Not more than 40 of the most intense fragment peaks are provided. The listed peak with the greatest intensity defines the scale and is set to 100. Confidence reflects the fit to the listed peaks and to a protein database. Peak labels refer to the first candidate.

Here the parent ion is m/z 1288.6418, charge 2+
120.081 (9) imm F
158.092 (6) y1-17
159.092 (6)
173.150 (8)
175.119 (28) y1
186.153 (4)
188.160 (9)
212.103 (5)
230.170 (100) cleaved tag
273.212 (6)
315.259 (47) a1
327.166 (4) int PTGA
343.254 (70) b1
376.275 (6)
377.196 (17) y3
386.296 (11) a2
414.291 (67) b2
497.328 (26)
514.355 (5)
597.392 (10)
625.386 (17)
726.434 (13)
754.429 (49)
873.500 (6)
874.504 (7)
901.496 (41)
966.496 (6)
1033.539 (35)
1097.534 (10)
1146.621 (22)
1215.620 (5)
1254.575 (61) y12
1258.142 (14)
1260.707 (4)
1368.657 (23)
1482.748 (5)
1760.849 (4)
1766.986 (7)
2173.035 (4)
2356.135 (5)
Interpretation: [TMT6plex]-LAMQEFM[Oxidation]ILPTGASSFTEAMR
P(correct): 75%
Other contenders: [TMT6plex]-LAM[Oxidation]QEFMILPTGASSFTEAMR (15%)
Neutral mass: 2575.269 Da

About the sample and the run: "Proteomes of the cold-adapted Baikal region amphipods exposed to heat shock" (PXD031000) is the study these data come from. Experimental condition: organism: Eulimnogammarus verrucosus; material: whole body; mixed conditions: heat shock (24.6 °C, 24 h), control 6 °C before and after exposition, pooled reference. enzyme=trypsin. For these measurements the instrument was Q Exactive. Processing: isotope clusters collapsed and converted to charge 1; other peaks left as measured.